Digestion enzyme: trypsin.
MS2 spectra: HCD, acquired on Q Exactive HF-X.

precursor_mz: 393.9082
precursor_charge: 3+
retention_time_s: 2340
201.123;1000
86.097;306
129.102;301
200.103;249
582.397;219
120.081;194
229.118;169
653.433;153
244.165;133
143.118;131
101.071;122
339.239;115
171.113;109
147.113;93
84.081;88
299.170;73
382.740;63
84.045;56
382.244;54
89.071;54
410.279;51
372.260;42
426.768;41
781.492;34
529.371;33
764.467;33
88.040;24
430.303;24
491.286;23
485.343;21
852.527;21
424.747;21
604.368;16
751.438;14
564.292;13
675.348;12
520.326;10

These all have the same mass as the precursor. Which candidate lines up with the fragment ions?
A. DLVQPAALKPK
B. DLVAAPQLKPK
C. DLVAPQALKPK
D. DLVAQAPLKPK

Best fit: D

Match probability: 99%
Annotation: 201.123 a2+, 86.097 immonium L/I, 129.102 y1-H2O+, 200.103 int(AQ), 582.397 y5+, 229.118 b2+, 653.433 y6+, 244.165 y2+, 143.118 int(VA-CO), 101.071 immonium Q, 339.239 int(PLK), 171.113 int(VA), 147.113 y1+, 84.081 immonium K-NH3, 299.170 int(VAQ), 382.740 y7-NH3++, 84.045 immonium Q-NH3, 410.279 int(APLK), 372.260 y3+, 426.768 y8++, 781.492 y7+, 764.467 y7-NH3+, 88.040 a1+, 485.343 y4+, 852.527 y8+